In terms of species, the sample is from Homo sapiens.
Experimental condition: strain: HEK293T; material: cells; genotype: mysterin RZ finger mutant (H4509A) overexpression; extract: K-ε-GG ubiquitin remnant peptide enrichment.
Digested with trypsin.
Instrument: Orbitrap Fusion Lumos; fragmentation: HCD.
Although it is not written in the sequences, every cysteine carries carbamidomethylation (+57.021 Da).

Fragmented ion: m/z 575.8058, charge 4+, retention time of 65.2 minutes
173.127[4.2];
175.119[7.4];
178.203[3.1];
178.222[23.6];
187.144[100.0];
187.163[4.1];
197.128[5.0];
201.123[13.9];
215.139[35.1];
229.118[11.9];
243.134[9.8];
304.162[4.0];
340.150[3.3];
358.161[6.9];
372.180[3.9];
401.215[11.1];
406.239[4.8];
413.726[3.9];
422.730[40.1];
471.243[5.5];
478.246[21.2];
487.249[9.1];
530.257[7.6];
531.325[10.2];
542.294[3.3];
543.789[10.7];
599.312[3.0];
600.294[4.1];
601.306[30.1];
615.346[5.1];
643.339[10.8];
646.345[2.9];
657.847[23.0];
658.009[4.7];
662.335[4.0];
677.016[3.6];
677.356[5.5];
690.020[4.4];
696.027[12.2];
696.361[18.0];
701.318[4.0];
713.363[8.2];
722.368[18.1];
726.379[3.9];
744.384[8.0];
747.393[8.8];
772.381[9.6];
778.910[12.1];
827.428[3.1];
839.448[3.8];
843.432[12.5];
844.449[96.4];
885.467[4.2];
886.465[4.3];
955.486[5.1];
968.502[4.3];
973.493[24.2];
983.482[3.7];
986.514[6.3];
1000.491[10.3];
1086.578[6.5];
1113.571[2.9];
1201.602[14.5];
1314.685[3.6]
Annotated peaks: 175.119 y1 | 304.162 y2 | 531.325 y4 | 646.345 y5 | 747.393 y6 | 844.449 y7 | 422.730 y7++ | 973.493 y8 | 487.249 y8++ | 1086.578 y9 | 543.789 y9++ | 1201.602 y10 | 601.306 y10++ | 1314.685 y11 | 657.847 y11++ | 722.368 y12++ | 778.910 y13++ | 843.432 y14++ | 643.339 y15+++ | 696.027 y17+++ | 215.139 b2 | 615.346 b5 | 744.384 b6 | 986.514 b8 | 827.428 y7-NH3 | 413.726 y7-H2O++ | 955.486 y8-H2O | 478.246 y8-H2O++ | 713.363 y12-H2O++ | 197.128 b2-H2O | 726.379 b6-H2O | 968.502 b8-H2O | 187.144 a2 | 201.123 int. ID-CO | 229.118 int. ID | 243.134 int. EI | 340.150 int. EID-H2O | 358.161 int. EID | 401.215 int. TGK[GG] | 471.243 int. IEID | 530.257 int. TGK[GG]E | 542.294 int. GK[GG]EI | 696.361 y17+++ isotope
Possible sequences: {"TLTGK[GG]EIEIDIEPTDKVER": "99%"}
Modified residues: a diglycine remnant of ubiquitin on K5; Matched intensity: 85%; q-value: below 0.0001; Observed mass: 2299.194 Da; Residues the ladder does not order: T1-L2, T3-G4, K16-V17